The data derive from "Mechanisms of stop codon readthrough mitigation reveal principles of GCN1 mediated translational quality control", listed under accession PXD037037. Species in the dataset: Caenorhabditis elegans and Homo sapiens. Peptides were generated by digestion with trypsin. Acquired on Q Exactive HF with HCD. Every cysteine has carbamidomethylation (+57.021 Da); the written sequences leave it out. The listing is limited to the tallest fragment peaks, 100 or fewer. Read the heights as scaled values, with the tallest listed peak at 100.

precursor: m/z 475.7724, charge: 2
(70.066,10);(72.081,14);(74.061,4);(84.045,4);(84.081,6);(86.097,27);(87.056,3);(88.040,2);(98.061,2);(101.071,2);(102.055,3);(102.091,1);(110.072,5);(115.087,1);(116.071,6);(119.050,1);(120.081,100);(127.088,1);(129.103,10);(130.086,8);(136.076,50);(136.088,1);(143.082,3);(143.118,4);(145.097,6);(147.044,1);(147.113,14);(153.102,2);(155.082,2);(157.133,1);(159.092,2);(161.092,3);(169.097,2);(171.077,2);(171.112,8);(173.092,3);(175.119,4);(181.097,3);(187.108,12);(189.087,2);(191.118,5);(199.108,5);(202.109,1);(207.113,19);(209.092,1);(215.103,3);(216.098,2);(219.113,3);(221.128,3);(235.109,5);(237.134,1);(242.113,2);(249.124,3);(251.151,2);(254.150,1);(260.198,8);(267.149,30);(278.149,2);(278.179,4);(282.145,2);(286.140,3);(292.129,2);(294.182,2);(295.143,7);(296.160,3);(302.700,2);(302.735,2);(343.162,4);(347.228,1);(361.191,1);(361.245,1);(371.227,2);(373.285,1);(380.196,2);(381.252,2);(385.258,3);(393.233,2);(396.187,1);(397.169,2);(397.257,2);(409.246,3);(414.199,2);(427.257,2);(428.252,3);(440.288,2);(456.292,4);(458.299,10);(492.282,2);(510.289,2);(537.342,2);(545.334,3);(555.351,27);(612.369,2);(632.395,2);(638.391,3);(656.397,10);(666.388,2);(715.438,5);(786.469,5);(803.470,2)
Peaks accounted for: 147.113 = y1 +K; 260.198 = y2 +I; 361.245 = y3 +T; 458.299 = y4 +P; 555.351 = y5 +P; 278.179 = y5^2; 656.397 = y6 +T; 803.470 = y7 +F; 295.143 = b2 +FF; 396.187 = b3 +T; 129.103 = y1-H2O; 130.086 = y1-NH3; 440.288 = y4-H2O; 537.342 = y5-H2O; 638.391 = y6-H2O; 393.233 = y7-H2O^2; 267.149 = a2; 171.112 = int TP-CO; 181.097 = int TP-H2O; 199.108 = int TP; 221.128 = int FT-CO; 249.124 = int FT; 278.149 = int TPP-H2O; 296.160 = int TPP; 409.246 = int PPTI; 70.066 = imm P; 74.061 = imm T; 84.081 = imm K-NH3; 86.097 = imm L/I; 120.081 = imm F
Likeliest peptide: FFTPPTIK
Chance of being right: 99%
Could also be: none close
Elemental formula: C48H71N9O11
Monoisotopic mass: 949.5273 Da
Cleavages seen: 7 of 7
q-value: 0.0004
Neutral mass: 949.530 Da
Order not fixed by the main ion series: none